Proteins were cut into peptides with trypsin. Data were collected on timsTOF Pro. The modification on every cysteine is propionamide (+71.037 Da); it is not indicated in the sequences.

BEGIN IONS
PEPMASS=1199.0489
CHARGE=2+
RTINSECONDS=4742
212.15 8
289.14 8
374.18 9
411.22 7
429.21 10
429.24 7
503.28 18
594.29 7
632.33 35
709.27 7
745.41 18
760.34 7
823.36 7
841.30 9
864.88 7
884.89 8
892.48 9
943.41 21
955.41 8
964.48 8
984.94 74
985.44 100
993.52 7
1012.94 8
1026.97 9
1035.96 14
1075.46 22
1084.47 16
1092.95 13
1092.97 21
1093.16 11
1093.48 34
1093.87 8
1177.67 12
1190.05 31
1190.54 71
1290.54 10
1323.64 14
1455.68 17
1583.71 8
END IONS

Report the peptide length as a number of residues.
It has 20 residues.

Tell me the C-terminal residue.
Lysine, K.

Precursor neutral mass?
Computed: 2396.083 Da. Method: (m/z − 1.00728) × 2.

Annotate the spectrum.
- y4, 503.28
- y5 +E, 632.33
- y6 +L, 745.41
- y7 +F, 892.48
- y8 +T, 993.52
- y11 +NTD, 1323.64
- y13 +EM, 1583.71
- y16++ +PCN, 984.94
- y18++ +DT, 1092.97
- b4, 429.24
- b8, 943.41
- y18-NH3++, 1084.47
- prec-H2O++, 1190.05
- prec-NH3++, 1190.54
- y16++ iso1, 985.44
- y18++ iso1, 1093.48

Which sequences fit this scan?
IVDTPCNEMNTDTFLEEINK, probability 0.99